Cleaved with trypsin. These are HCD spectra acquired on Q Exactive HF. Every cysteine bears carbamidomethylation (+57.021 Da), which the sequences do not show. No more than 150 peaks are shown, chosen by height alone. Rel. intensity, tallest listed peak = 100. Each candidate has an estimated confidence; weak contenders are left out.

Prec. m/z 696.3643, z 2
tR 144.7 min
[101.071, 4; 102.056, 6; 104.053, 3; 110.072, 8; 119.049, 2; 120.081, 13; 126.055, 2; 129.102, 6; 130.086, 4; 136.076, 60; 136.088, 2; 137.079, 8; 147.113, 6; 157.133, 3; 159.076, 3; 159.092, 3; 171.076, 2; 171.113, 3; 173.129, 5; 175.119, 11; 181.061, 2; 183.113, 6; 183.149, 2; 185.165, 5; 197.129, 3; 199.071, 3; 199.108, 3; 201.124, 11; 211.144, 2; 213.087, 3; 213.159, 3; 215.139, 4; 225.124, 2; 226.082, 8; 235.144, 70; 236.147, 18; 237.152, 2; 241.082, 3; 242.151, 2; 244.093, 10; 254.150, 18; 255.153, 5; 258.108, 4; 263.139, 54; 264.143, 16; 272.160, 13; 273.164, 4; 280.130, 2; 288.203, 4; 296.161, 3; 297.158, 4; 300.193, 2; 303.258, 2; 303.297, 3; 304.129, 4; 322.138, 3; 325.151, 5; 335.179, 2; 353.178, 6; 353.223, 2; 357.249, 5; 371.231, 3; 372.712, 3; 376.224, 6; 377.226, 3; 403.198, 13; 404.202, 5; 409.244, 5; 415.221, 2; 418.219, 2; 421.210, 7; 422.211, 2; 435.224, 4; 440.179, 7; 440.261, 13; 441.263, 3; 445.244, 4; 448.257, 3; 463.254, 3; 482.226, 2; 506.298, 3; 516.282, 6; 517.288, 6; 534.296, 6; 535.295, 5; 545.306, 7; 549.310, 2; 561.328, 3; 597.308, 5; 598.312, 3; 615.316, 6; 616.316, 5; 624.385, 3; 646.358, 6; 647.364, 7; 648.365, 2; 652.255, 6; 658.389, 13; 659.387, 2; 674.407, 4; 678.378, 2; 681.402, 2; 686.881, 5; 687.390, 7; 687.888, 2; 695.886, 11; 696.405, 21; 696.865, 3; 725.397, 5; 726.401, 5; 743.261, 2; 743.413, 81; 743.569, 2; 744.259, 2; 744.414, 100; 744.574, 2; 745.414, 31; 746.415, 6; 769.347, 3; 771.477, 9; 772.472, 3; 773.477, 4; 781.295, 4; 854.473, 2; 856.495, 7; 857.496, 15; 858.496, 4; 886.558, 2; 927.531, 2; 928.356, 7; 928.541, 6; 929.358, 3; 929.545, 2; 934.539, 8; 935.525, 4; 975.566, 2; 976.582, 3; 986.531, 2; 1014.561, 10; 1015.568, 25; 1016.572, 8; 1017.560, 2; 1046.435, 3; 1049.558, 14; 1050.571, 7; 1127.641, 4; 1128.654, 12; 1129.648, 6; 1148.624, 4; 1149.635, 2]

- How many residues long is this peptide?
  The peptide is 11 residues long.

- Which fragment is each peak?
  - 175.119: y(1)
- 288.203: y(2)
- 545.306: y(4)
- 658.389: y(5)
- 771.477: y(6)
- 934.539: y(7)
- 1049.558: y(8)
- 1148.624: y(9)
- 244.093: b(2)
- 516.282: y(8)-H2O++
- 226.082: b(2)-H2O
- 325.151: b(3)-H2O
- 440.179: b(4)-H2O
- 102.056: a(1)
- 101.071: imm(Q)
- 136.076: imm(Y)
- 137.079: imm(Y) iso1
- 659.387: y(5) iso1
- 1050.571: y(8) iso1
- 1149.635: y(9) iso1

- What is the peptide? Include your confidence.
  * ENVDYIIQELR: secure, 99%
Probable second peptide in the scan: YVISAIPPTLGMK (2+), giving y(1) 147.113, b(2) 263.139, b(3) 376.224, y(4) 448.257, b(4) 463.254, b(5) 534.296, y(5) 549.310, y(6) 646.358, y(7) 743.413, y(8) 856.495, y(9) 927.531, y(10) 1014.561